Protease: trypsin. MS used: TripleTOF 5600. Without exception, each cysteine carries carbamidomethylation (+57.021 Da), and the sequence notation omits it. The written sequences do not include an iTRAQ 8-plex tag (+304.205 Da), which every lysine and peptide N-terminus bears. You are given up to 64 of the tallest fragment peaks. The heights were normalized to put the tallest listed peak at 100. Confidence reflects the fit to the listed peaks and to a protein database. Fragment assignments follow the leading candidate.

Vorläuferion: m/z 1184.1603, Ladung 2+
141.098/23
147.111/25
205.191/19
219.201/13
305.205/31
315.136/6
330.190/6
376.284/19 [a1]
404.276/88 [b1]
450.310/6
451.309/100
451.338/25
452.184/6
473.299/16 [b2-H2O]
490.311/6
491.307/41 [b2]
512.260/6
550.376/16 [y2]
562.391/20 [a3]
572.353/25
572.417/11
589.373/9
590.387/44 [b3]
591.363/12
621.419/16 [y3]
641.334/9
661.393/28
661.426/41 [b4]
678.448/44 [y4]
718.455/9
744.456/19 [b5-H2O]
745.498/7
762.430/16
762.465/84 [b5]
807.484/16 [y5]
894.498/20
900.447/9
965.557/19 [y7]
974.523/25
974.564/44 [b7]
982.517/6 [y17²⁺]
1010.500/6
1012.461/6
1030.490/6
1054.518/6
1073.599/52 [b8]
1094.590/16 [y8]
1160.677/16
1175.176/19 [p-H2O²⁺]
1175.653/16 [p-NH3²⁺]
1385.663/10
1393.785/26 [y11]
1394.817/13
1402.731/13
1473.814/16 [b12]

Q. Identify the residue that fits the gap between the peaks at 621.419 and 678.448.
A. Observed difference: 57.029. Matching residue: glycine (G). Residue mass: 57.021.

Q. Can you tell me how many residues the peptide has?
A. 18 residues long.

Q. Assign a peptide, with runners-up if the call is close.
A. VSVATPDVSLEASEGAVK (99%)